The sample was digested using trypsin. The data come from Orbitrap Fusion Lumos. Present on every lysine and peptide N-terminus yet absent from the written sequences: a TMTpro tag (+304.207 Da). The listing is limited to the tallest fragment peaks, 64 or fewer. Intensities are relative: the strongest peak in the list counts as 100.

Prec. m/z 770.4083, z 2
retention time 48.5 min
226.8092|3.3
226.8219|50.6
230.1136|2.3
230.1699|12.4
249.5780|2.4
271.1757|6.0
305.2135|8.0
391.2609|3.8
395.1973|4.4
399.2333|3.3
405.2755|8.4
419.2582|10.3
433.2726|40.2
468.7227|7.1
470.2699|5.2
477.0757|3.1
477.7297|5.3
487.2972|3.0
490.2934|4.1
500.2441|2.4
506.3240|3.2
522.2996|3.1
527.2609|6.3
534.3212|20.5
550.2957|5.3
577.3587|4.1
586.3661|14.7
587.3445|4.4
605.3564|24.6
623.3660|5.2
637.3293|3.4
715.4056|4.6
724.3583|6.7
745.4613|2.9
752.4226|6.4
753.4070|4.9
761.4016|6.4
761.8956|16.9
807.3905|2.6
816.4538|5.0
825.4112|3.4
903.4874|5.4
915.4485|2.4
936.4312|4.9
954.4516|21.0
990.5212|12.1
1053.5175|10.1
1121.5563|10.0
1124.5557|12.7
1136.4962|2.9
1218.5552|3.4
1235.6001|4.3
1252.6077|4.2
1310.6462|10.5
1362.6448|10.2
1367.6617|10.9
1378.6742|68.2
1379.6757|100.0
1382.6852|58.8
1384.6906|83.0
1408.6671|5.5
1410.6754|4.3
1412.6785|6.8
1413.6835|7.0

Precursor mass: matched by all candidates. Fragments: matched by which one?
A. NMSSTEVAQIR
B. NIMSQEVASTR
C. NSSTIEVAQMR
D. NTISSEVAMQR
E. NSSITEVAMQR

Candidate A, NMSSTEVAQIR.

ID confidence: secure, 99%
Peak assignments: 487.2972 (y4) | 586.3661 (y5) | 715.4056 (y6) | 816.4538 (y7) | 903.4874 (y8) | 990.5212 (y9) | 1121.5563 (y10) | 419.2582 (b1) | 550.2957 (b2) | 637.3293 (b3) | 724.3583 (b4) | 825.4112 (b5) | 954.4516 (b6) | 1053.5175 (b7) | 1124.5557 (b8) | 1252.6077 (b9) | 271.1757 (y2-NH3) | 399.2333 (y3-NH3) | 470.2699 (y4-NH3) | 807.3905 (b5-H2O) | 936.4312 (b6-H2O) | 1235.6001 (b9-NH3) | 391.2609 (a1) | 522.2996 (a2) | 761.4016 (precursor-H2O++) | 761.8956 (precursor-NH3++) | 305.2135 (cleaved tag)